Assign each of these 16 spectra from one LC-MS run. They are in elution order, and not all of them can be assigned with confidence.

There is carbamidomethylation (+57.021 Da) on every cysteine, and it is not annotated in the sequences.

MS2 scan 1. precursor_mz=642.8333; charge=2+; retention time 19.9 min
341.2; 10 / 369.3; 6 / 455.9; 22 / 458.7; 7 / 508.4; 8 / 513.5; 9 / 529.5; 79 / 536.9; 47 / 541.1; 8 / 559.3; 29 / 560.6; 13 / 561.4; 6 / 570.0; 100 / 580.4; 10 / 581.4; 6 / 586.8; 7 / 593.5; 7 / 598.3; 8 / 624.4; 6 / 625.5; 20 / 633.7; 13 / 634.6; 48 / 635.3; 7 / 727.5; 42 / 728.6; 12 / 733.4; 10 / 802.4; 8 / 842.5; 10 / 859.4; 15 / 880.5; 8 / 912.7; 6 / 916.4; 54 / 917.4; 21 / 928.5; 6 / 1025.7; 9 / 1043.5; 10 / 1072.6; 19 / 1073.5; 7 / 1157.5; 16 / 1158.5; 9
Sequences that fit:
1. VIGVGGGGN(+0.98)NAVNR (confidence 35%)
2. VIGVGGGGNN(+0.98)AVNR (confidence 25%)
3. VIGVGGGGNNAVN(+0.98)R (confidence 20%)
Too few site-determining ions to place the modification firmly.
Fragment ions, assuming the first: [(802.4, "y8"), (859.4, "y9"), (916.4, "y10"), (458.7, "y10²⁺"), (508.4, "y11²⁺"), (1072.6, "y12"), (536.9, "y12²⁺"), (593.5, "y13²⁺"), (369.3, "b4"), (842.5, "y9-NH3"), (880.5, "b11-NH3"), (341.2, "a4"), (633.7, "prec-H2O²⁺"), (917.4, "y10 iso1"), (1073.5, "y12 iso1")]

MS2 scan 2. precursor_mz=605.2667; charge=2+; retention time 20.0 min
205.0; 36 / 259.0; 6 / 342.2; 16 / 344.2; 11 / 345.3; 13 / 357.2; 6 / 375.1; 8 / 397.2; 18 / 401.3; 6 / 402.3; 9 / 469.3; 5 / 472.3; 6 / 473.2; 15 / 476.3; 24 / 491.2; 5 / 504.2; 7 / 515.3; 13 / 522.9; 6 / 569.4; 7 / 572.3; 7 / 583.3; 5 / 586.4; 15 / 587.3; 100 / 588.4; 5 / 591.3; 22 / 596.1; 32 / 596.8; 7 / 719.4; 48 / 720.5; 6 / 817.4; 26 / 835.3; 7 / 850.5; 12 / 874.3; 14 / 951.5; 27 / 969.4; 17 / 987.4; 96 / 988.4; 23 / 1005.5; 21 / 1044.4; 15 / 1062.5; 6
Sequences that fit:
1. EETMKSEGLGE (confidence 99%)
Fragment ions: [(205.0, "y2"), (375.1, "y4"), (504.2, "y5"), (591.3, "y6"), (719.4, "y7"), (850.5, "y8"), (951.5, "y9"), (476.3, "y9²⁺"), (259.0, "b2"), (491.2, "b4"), (835.3, "b7"), (1005.5, "b9"), (357.2, "y4-H2O"), (342.2, "b3-H2O"), (473.2, "b4-H2O"), (817.4, "b7-H2O"), (874.3, "b8-H2O"), (987.4, "b9-H2O"), (1044.4, "b10-H2O"), (596.1, "prec-H2O²⁺"), (720.5, "y7 iso1")]

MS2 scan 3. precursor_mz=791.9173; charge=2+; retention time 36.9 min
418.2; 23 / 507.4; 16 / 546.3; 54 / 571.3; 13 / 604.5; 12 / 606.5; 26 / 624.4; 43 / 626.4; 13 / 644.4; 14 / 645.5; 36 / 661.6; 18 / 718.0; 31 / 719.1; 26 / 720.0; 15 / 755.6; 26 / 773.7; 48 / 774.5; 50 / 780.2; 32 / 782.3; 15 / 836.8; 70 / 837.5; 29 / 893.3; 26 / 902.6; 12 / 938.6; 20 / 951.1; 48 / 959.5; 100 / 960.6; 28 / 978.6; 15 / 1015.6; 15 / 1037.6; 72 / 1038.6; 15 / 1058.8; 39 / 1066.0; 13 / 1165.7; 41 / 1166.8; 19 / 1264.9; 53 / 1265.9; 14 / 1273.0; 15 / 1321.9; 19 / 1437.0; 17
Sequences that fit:
1. GGPVTLVGQEVKVGDQ (confidence 99%)
Fragment ions: [(418.2, "y4"), (546.3, "y5"), (645.5, "y6"), (774.5, "y7"), (902.6, "y8"), (959.5, "y9"), (1058.8, "y10"), (624.4, "b7"), (938.6, "b10"), (1037.6, "b11"), (1165.7, "b12"), (1264.9, "b13"), (1321.9, "b14"), (661.6, "b14²⁺"), (1437.0, "b15"), (507.4, "b6-H2O"), (606.5, "b7-H2O"), (960.6, "y9 iso1"), (1038.6, "b11 iso1"), (1166.8, "b12 iso1"), (1265.9, "b13 iso1")]

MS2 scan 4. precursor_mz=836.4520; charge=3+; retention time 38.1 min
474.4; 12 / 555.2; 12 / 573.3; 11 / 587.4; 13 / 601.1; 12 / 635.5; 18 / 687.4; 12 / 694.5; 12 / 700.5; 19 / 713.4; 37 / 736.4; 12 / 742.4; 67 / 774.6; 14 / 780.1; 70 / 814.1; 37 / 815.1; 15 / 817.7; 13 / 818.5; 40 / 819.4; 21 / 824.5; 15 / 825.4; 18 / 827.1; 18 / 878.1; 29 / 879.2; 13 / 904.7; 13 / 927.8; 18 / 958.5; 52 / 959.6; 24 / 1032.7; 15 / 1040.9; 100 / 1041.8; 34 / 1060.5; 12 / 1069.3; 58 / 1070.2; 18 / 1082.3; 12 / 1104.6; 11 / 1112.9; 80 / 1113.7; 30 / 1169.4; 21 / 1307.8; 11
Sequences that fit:
1. GLLSGPEVKPVTENKEELIEAVR (confidence 90%)
Fragment ions: [(474.4, "y4"), (587.4, "y5"), (700.5, "y6"), (958.5, "y8"), (601.1, "y10²⁺"), (814.1, "y14²⁺"), (878.1, "y15²⁺"), (927.8, "y16²⁺"), (1040.9, "y18²⁺"), (1069.3, "y19²⁺"), (713.4, "y19³⁺"), (1112.9, "y20²⁺"), (742.4, "y20³⁺"), (1169.4, "y21²⁺"), (780.1, "y21³⁺"), (817.7, "y22³⁺"), (1307.8, "b13"), (904.7, "b17²⁺"), (1082.3, "b20²⁺"), (959.6, "y8 iso1")]

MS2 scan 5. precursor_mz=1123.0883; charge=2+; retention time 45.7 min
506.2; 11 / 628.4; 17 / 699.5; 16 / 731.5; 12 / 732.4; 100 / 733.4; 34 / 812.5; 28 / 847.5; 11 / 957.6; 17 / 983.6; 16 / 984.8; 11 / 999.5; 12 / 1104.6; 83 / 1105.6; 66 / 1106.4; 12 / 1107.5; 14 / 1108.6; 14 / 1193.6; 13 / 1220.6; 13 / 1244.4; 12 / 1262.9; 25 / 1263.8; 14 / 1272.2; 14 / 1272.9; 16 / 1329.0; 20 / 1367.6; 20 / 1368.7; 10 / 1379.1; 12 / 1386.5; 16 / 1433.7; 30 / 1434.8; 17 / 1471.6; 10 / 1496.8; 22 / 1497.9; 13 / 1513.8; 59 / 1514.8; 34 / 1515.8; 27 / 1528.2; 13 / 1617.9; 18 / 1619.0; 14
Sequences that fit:
1. TGEKVIAIGNPLGQQFSGTVTQ (confidence 90%)
Fragment ions: [(1262.9, "y12"), (1433.7, "y14"), (1617.9, "y16"), (628.4, "b6"), (699.5, "b7"), (812.5, "b8"), (983.6, "b10"), (1193.6, "b12"), (984.8, "b10 iso1"), (1263.8, "y12 iso1"), (1434.8, "y14 iso1"), (1619.0, "y16 iso1")]

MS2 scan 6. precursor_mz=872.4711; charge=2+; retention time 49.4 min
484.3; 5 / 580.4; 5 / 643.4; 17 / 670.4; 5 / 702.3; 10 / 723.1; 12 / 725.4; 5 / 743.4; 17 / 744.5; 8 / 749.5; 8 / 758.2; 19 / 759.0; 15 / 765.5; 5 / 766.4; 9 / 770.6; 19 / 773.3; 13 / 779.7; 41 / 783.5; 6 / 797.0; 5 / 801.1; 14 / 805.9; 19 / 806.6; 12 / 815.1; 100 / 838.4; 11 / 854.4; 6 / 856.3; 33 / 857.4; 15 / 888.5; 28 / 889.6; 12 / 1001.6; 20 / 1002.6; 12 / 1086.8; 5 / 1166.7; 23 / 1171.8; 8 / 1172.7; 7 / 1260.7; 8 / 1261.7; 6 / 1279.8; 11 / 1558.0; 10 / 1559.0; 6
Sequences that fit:
1. AESGDLGILPGHIPTVAP (confidence 90%)
Fragment ions: [(484.3, "y5"), (888.5, "y9"), (1001.6, "y10"), (1171.8, "y12"), (743.4, "b8"), (856.3, "b9"), (1260.7, "b13"), (1558.0, "b16"), (779.7, "b16²⁺"), (815.1, "b17²⁺"), (580.4, "y6-NH3"), (725.4, "b8-H2O"), (838.4, "b9-H2O"), (670.4, "b14-H2O²⁺"), (744.5, "b8 iso1"), (857.4, "b9 iso1"), (889.6, "y9 iso1"), (1002.6, "y10 iso1"), (1172.7, "y12 iso1"), (1261.7, "b13 iso1"), (1559.0, "b16 iso1")]

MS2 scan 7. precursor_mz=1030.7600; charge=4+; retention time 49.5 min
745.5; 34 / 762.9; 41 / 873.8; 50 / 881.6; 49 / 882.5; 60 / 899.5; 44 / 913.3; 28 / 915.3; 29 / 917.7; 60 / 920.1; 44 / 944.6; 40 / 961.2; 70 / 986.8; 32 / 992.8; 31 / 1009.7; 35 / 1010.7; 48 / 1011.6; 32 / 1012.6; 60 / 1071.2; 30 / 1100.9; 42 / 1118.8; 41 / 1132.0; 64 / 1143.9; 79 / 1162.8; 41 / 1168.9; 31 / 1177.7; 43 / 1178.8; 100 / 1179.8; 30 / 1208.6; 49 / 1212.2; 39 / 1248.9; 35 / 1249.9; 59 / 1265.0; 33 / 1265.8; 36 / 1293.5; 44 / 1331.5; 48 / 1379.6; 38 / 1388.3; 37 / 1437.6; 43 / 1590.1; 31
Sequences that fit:
1. KDIENQYETQITQIEHEVSSSGQEVQSSAKEVTQLR isolated at M+1 (confidence 20%)
2. KDIENQYETQITQIEHEVSSSGQ(+0.98)EVQSSAKEVTQLR (confidence 20%)
3. KDIENQYETQITQ(+0.98)IEHEVSSSGQEVQSSAKEVTQLR (confidence 15%)
4. KDIENQYETQ(+0.98)ITQIEHEVSSSGQEVQSSAKEVTQLR (confidence 5%)
Fragment ions, assuming the first: [(745.5, "y6"), (873.8, "y7"), (944.6, "y8"), (1118.8, "y10"), (961.2, "y18²⁺"), (1010.7, "y19²⁺"), (1265.0, "y23²⁺"), (1379.6, "y25²⁺"), (1212.2, "y32³⁺"), (1331.5, "y35³⁺"), (1249.9, "b10"), (1437.6, "b25²⁺"), (917.7, "b15²⁺ or y17²⁺"), (1143.9, "y21²⁺ or b19²⁺")]

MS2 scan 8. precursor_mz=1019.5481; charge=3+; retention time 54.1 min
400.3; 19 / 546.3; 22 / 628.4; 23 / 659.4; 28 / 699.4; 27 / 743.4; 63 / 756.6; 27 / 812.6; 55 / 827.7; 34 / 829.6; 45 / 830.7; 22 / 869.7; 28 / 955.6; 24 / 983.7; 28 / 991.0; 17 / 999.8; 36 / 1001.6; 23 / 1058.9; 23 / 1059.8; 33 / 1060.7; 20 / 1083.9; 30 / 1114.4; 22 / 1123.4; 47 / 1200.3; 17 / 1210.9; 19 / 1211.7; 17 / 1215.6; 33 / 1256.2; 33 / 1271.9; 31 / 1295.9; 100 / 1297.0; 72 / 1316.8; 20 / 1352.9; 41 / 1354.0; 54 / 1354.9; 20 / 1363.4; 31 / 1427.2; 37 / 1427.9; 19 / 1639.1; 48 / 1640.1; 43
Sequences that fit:
1. TGEKVIAIGNPLGQQFSGTVTQ(+0.98)GIISGLNR (confidence 55%)
2. TGEKVIAIGNPLGQQ(+0.98)FSGTVTQGIISGLNR (confidence 10%)
3. TGEKVIAIGNPLGQ(+0.98)QFSGTVTQGIISGLNR (confidence 10%)
Too few site-determining ions to place the modification firmly.
Fragment ions, assuming the first: [(546.3, "y5"), (659.4, "y6"), (829.6, "y8"), (1059.8, "y10"), (1316.8, "y13"), (1123.4, "y22²⁺"), (1215.6, "y24²⁺"), (1271.9, "y25²⁺"), (628.4, "b6"), (699.4, "b7"), (812.6, "b8"), (869.7, "b9"), (983.7, "b10"), (827.7, "b16²⁺"), (999.8, "b20²⁺"), (1256.2, "b25²⁺"), (1114.4, "y22-H2O²⁺ or b22²⁺"), (830.7, "y8 iso1"), (1060.7, "y10 iso1")]

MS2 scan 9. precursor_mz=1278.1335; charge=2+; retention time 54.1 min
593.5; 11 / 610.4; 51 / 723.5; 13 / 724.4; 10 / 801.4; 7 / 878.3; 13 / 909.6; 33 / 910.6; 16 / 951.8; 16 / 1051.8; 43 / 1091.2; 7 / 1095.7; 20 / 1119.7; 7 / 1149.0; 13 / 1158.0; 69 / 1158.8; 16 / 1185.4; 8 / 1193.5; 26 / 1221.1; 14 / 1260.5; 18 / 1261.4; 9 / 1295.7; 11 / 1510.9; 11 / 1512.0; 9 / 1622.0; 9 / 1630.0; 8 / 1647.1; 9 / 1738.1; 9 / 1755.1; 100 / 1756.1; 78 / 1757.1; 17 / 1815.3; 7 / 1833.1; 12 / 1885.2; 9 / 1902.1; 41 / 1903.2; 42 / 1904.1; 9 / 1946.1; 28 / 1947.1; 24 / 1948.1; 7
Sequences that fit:
1. VAAPDTVFPFSQAESVWLPNHKD (confidence 99%)
Fragment ions: [(610.4, "y5"), (723.5, "y6"), (909.6, "y7"), (1095.7, "y9"), (1295.7, "y11"), (1510.9, "y13"), (1755.1, "y15"), (878.3, "y15²⁺"), (1902.1, "y16"), (951.8, "y16²⁺"), (1051.8, "y18²⁺"), (1158.0, "y20²⁺"), (1193.5, "y21²⁺"), (801.4, "b8"), (1647.1, "b16"), (1833.1, "b17"), (1946.1, "b18"), (593.5, "y5-NH3"), (1630.0, "b16-NH3"), (910.6, "y7 iso1"), (1512.0, "y13 iso1"), (1756.1, "y15 iso1"), (1903.2, "y16 iso1"), (1947.1, "b18 iso1")]

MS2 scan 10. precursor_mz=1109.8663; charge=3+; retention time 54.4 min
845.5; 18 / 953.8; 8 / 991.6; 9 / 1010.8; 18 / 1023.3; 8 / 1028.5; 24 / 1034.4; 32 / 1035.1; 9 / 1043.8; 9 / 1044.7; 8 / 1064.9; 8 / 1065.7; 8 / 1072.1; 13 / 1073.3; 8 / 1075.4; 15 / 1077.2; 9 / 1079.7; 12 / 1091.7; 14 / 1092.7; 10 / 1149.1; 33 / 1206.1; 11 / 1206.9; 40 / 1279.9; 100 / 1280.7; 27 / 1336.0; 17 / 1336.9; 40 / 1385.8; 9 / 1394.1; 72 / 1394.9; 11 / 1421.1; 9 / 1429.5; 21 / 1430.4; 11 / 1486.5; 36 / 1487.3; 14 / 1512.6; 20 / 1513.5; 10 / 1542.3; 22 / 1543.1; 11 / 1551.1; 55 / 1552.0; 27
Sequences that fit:
1. IIENADIFDFELSQ(+0.98)EDMDKIDALNKDER (confidence 60%)
2. IIENADIFDFELSQEDMDKIDALNKDER isolated at M+1 (confidence 15%)
The extra dalton could be deamidation or an isotope peak.
Fragment ions, assuming the first: [(845.5, "y7"), (1010.8, "y17²⁺"), (1075.4, "y18²⁺"), (1149.1, "y19²⁺"), (1206.9, "y20²⁺"), (1279.9, "y21²⁺"), (1336.9, "y22²⁺"), (1394.1, "y23²⁺"), (1486.5, "y25²⁺"), (991.6, "y25³⁺"), (1551.1, "y26²⁺"), (1034.4, "y26³⁺"), (1512.6, "b26²⁺")]

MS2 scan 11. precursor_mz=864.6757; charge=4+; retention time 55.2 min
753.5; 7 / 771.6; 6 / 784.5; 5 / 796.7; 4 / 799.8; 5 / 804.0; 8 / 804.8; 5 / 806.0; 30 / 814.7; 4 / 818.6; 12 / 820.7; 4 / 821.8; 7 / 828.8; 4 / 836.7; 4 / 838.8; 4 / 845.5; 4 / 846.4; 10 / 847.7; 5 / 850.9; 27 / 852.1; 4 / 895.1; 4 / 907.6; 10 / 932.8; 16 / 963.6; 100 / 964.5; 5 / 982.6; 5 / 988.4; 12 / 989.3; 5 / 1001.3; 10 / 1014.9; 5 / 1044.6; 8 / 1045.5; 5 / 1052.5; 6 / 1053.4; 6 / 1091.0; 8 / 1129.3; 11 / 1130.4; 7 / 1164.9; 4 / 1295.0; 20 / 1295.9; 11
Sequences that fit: unidentified

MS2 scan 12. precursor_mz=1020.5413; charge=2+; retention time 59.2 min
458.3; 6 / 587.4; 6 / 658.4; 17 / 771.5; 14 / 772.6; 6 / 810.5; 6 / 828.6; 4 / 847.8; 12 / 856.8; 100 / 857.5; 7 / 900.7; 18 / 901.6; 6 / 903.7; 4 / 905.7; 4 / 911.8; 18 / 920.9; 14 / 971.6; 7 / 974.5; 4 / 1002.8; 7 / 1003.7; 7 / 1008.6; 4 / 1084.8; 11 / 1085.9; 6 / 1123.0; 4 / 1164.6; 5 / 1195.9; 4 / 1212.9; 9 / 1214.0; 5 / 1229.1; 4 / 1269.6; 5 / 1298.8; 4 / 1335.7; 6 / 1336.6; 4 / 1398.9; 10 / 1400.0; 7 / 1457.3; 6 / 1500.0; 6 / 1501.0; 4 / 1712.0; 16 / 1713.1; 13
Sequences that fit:
1. LSQPDTGEQALEIAEALVR (confidence 99%)
Fragment ions: [(458.3, "y4"), (587.4, "y5"), (658.4, "y6"), (771.5, "y7"), (900.7, "y8"), (1084.8, "y10"), (1212.9, "y11"), (1398.9, "y13"), (1500.0, "y14"), (1712.0, "y16"), (856.8, "y16²⁺"), (920.9, "y17²⁺"), (828.6, "b8"), (1269.6, "b12"), (1195.9, "y11-NH3"), (847.8, "y16-H2O²⁺"), (911.8, "y17-H2O²⁺"), (810.5, "b8-H2O"), (772.6, "y7 iso1"), (901.6, "y8 iso1"), (1085.9, "y10 iso1"), (1214.0, "y11 iso1"), (1400.0, "y13 iso1"), (1501.0, "y14 iso1"), (1713.1, "y16 iso1")]

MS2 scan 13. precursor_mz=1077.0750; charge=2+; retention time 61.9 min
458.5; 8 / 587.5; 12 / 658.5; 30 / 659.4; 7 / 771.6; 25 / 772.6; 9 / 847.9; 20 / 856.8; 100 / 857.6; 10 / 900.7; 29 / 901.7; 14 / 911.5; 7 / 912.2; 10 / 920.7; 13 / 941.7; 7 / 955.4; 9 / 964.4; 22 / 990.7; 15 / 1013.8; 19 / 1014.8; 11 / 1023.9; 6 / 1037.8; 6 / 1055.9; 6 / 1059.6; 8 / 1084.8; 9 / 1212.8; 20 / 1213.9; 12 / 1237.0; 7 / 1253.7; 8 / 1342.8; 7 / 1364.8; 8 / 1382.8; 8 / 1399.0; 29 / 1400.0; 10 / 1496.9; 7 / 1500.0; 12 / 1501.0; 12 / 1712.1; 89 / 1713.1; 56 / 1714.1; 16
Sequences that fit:
1. LLSQPDTGEQALEIAEALVR (confidence 99%)
Fragment ions: [(458.5, "y4"), (587.5, "y5"), (658.5, "y6"), (771.6, "y7"), (900.7, "y8"), (1013.8, "y9"), (1084.8, "y10"), (1212.8, "y11"), (1399.0, "y13"), (1500.0, "y14"), (1712.1, "y16"), (856.8, "y16²⁺"), (920.7, "y17²⁺"), (964.4, "y18²⁺"), (941.7, "b9"), (1253.7, "b12"), (1382.8, "b13"), (911.5, "y17-H2O²⁺"), (955.4, "y18-H2O²⁺"), (1364.8, "b13-H2O"), (659.4, "y6 iso1"), (772.6, "y7 iso1"), (901.7, "y8 iso1"), (1014.8, "y9 iso1"), (1213.9, "y11 iso1"), (1400.0, "y13 iso1"), (1501.0, "y14 iso1"), (1713.1, "y16 iso1")]

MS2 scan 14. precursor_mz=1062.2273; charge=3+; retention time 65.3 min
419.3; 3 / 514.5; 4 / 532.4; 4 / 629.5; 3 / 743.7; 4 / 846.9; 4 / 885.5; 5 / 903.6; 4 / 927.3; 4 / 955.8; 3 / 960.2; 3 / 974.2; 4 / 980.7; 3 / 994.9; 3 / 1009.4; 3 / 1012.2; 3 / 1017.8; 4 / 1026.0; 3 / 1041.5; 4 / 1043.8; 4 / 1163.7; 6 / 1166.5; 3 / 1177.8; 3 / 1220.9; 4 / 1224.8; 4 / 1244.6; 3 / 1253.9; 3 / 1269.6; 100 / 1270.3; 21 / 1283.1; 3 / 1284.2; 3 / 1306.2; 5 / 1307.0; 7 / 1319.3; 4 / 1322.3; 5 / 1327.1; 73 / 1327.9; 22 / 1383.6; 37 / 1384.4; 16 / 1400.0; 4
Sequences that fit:
1. GTFIIDPDGVIQTVEINAGGIGRDASN(+0.98)LVNK (confidence 20%)
2. GTFIIDPDGVIQTVEINAGGIGRDASNLVN(+0.98)K (confidence 15%)
Too few site-determining ions to place the modification firmly.
Fragment ions, assuming the first: [(1244.6, "y12"), (1163.7, "y23²⁺"), (1269.6, "y25²⁺"), (1327.1, "y26²⁺"), (1383.6, "y27²⁺"), (419.3, "b4"), (532.4, "b5")]

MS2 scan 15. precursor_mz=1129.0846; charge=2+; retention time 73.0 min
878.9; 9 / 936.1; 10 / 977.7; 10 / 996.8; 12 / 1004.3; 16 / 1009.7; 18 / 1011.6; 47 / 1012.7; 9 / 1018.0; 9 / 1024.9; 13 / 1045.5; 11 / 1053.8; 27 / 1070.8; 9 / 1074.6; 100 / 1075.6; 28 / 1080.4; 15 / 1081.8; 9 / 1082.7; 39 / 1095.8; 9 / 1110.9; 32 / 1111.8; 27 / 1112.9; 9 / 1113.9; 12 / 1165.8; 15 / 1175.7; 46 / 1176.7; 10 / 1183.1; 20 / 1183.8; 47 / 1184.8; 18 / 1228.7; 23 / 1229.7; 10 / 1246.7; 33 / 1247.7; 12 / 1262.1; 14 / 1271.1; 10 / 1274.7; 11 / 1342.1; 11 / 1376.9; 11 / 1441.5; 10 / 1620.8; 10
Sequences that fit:
1. QGVQGISDLIATPGLINLDFAD (confidence 60%)
Fragment ions: [(977.7, "y9"), (1074.6, "y10"), (1175.7, "y11"), (1246.7, "y12"), (1011.6, "b10"), (1082.7, "b11"), (1183.8, "b12"), (1228.7, "y12-H2O"), (1165.8, "b12-H2O"), (1012.7, "b10 iso1"), (1075.6, "y10 iso1"), (1176.7, "y11 iso1"), (1184.8, "b12 iso1"), (1247.7, "y12 iso1")]

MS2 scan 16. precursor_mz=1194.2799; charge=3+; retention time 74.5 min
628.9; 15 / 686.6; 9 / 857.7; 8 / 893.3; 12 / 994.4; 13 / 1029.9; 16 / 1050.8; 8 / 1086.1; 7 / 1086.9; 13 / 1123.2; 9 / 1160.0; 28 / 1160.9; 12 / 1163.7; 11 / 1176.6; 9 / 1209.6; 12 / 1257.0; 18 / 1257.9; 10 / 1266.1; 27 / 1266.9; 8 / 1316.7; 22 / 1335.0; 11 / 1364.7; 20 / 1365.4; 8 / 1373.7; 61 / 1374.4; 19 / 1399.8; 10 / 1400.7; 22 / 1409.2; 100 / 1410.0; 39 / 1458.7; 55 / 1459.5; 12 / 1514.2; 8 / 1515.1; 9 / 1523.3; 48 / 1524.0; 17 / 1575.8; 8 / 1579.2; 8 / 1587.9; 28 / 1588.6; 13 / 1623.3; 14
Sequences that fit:
1. YATAEEVANTIVFLASDAASAIN(+0.98)GTAQ(+0.98)RVEGGIIR (confidence 75%)
Fragment ions: [(893.3, "y18²⁺"), (994.4, "y20²⁺"), (1029.9, "y21²⁺"), (1086.9, "y22²⁺"), (1160.0, "y23²⁺"), (1209.6, "y24²⁺"), (1266.1, "y25²⁺"), (1316.7, "y26²⁺"), (1373.7, "y27²⁺"), (1409.2, "y28²⁺"), (1458.7, "y29²⁺"), (1523.3, "y30²⁺"), (1587.9, "y31²⁺"), (1623.3, "y32²⁺"), (1163.7, "b11"), (1364.7, "y27-H2O²⁺"), (1575.8, "b15-H2O")]

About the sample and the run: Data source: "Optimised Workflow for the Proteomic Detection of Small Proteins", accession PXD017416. The sample comes from Bacillus subtilis subsp. subtilis str. 168. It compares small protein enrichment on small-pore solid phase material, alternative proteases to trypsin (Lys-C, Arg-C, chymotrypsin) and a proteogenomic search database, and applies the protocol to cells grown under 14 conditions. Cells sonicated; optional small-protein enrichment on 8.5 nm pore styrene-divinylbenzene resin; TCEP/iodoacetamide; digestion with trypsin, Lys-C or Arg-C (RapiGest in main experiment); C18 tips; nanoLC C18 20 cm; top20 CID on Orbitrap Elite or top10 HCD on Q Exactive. The sample: strain: 168 trp+; material: cells (intracellular proteins); extract: Arg-C digest; method: LTQ Orbitrap Elite, CID. Protease for the digest: trypsin. Fragmentation technique: CID. Expect fragment mass errors of up to 0.5 m/z.